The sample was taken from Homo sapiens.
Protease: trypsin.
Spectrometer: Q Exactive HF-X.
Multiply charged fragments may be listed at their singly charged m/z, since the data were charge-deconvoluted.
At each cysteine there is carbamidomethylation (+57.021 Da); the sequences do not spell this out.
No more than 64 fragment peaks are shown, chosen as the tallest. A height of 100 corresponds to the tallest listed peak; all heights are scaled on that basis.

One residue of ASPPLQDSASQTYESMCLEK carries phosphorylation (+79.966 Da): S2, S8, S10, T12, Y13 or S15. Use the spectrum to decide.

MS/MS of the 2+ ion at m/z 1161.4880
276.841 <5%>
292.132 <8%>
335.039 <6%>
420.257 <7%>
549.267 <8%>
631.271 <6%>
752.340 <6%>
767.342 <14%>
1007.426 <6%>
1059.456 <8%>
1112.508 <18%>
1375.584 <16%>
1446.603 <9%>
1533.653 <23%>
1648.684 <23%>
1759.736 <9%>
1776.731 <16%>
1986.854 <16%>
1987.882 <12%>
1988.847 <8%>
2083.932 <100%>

Supporting ion data: y13 at 1533.653, y14 at 1648.684 and y18 at 2083.932. Fit: S2, not S8. Compatible with y13 at 1533.653, y14 at 1648.684 and y18 at 2083.932: S2. Not compatible: S10. For y13 at 1533.653, y14 at 1648.684 and y18 at 2083.932, S2 gives a match and placement on T12 gives none. Modified at S2: AS(ph)PPLQDSASQTYESMCLEK.

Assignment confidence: very high, 99%
Peak assignments:
y4: 549.267
y6: 767.342
y8: 1059.456
parent-H3PO4++: 1112.508
y11: 1375.584
y12: 1446.603
y13: 1533.653
y14: 1648.684
y15-NH3: 1759.736
y15: 1776.731
y17: 1986.854
y18: 2083.932